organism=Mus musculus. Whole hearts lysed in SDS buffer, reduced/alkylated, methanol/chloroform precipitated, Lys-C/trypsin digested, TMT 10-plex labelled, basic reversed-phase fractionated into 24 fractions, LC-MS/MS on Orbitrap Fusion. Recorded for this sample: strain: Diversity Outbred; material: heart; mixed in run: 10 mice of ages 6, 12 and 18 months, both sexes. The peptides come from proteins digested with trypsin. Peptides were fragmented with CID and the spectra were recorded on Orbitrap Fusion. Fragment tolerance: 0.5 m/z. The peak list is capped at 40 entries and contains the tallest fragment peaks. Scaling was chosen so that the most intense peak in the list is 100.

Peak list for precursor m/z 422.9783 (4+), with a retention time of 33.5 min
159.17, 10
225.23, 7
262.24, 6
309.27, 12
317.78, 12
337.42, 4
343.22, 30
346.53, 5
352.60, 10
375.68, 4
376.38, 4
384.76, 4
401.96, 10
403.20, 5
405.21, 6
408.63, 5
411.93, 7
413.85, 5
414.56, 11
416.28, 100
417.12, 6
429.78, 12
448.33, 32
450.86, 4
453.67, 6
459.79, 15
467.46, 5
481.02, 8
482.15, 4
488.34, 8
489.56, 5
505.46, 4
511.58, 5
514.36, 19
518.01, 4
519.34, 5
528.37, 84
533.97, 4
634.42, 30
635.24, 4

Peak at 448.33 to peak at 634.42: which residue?
Here the gap is 186.09, a match for tryptophan (W) with its residue mass of 186.08.

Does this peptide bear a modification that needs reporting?
Yes. The peptide carries the following: a TMT 6/10/11-plex tag on the N-terminus and a TMT 6/10/11-plex tag on K1.

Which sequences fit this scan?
{"[TMT6plex]-K[TMT6plex]EDSHWWSR": 0.99}

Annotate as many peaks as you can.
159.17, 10 [immonium W]
225.23, 7 [unassigned]
262.24, 6 [y2]
309.27, 12 [unassigned]
317.78, 12 [y4^2]
337.42, 4 [unassigned]
343.22, 30 [unassigned]
346.53, 5 [unassigned]
352.60, 10 [unassigned]
375.68, 4 [unassigned]
376.38, 4 [unassigned]
384.76, 4 [unassigned]
401.96, 10 [unassigned]
403.20, 5 [unassigned]
405.21, 6 [unassigned]
408.63, 5 [unassigned]
411.93, 7 [unassigned]
413.85, 5 [unassigned]
414.56, 11 [unassigned]
416.28, 100 [b3^2]
417.12, 6 [unassigned]
429.78, 12 [y6^2]
448.33, 32 [y3]
450.86, 4 [unassigned]
453.67, 6 [unassigned]
459.79, 15 [b4^2]
467.46, 5 [unassigned]
481.02, 8 [unassigned]
482.15, 4 [unassigned]
488.34, 8 [unassigned]
489.56, 5 [unassigned]
505.46, 4 [unassigned]
511.58, 5 [unassigned]
514.36, 19 [unassigned]
518.01, 4 [unassigned]
519.34, 5 [unassigned]
528.37, 84 [b5^2]
533.97, 4 [unassigned]
634.42, 30 [y4]
635.24, 4 [y4 13C]

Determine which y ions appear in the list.
y2, y3, y4 and y6.